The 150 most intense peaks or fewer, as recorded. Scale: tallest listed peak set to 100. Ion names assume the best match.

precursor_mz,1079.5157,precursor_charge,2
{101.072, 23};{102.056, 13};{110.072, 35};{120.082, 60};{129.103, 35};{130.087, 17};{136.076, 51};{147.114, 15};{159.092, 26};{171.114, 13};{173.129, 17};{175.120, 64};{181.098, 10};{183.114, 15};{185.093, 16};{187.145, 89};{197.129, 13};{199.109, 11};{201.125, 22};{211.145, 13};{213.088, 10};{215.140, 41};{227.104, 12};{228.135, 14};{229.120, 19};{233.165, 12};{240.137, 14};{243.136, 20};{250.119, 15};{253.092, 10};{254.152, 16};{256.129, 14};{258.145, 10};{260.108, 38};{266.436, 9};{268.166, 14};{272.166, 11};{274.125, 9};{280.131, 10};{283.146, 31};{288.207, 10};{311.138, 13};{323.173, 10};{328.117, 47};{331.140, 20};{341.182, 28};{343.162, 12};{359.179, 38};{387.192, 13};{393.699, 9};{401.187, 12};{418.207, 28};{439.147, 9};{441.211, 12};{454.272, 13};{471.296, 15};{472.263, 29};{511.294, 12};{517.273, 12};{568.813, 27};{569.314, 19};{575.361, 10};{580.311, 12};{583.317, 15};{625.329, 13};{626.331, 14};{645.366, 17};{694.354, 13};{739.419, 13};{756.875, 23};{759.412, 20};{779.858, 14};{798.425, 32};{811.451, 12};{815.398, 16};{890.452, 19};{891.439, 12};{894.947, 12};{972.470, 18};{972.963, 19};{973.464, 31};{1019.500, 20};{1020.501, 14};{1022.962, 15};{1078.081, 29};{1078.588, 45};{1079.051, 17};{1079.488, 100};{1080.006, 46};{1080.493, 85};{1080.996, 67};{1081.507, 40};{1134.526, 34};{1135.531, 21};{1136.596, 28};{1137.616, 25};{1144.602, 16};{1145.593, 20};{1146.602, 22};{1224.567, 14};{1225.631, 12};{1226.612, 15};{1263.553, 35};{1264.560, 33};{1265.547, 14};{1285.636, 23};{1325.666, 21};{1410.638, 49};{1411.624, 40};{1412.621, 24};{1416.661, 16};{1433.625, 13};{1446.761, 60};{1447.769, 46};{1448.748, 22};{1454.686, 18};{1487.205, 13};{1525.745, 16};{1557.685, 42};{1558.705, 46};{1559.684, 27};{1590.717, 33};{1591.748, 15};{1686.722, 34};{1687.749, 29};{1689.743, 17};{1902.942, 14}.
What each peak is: 101.072 imm. Q, 102.056 imm. E, 120.082 imm. F, 175.120 y1, 187.145 a2, 197.129 b2-18, 215.140 b2, 240.137 int IGS-18, 254.152 b3-18, 258.145 int IGS, 272.166 b3, 341.182 b4-18, 343.162 int VQD, 418.207 y3, 454.272 b5-18, 517.273 y4, 583.317 b6-18, 645.366 y5, 759.412 y6, 890.452 y7, 1019.500 y8, 1020.501 y8+i, 1134.526 y9, 1135.531 y9+i, 1263.553 y10, 1264.560 y10+i, 1410.638 y11, 1557.685 y12, 1686.722 y13
Candidates, best first:
* TIGSLEFFEDEMNKVQDR - high, 99%
Mods: none
Molecular formula: C93H144N24O33S
Calculated monoisotopic mass: 2157.0048 Da
Error: +5.6 ppm
Matched intensity: 27%
Cleavages seen: 14 of 17
Precursor neutral mass: 2157.017 Da
Order not fixed by the main ion series: T1-I2, S4-L5, Q16-D17

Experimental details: Taxon: Candida albicans. Protein digestion was performed with trypsin. The measurements used LTQ Orbitrap Elite as the mass spectrometer and HCD for fragmentation.